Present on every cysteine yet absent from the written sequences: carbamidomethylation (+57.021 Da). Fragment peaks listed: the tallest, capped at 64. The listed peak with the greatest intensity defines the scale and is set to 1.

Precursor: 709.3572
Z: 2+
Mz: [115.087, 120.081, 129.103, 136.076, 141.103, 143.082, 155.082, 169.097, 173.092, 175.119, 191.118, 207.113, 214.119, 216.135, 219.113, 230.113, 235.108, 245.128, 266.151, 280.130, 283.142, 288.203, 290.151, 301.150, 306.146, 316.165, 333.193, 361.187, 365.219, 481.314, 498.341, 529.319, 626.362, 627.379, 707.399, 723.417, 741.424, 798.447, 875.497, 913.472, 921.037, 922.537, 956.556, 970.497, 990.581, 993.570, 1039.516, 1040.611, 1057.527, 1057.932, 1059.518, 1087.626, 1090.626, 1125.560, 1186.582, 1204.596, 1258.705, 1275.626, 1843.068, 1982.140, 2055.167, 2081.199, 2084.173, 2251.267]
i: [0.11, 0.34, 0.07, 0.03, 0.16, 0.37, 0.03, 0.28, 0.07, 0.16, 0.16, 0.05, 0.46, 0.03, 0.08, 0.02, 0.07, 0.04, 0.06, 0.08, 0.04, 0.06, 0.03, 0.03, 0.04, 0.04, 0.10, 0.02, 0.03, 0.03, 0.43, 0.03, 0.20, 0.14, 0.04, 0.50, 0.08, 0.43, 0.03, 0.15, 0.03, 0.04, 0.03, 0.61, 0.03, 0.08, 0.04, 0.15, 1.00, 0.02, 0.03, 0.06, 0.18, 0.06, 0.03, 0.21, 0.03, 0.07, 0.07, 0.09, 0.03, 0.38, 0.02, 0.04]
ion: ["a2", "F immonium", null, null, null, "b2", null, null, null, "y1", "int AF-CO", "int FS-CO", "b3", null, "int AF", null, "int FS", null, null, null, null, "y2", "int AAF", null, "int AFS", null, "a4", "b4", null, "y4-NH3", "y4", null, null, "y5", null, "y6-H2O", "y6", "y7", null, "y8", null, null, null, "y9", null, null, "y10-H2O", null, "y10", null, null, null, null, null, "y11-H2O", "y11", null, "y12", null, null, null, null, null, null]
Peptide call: AAAFSGDGNEPIIR (0.99)
Modified residues: none; Precursor error: +0.1 ppm; Bond coverage: 11 of 13; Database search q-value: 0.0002

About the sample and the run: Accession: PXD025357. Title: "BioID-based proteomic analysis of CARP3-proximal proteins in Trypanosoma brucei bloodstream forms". Organism of origin: Trypanosoma brucei. Recorded for this sample: material: cells; time: bloodstream form. The proteins had been digested by trypsin. The mass spectrometer used for acquisition was Q Exactive. Fragments with a clear isotope pattern were recalculated as singly charged ions.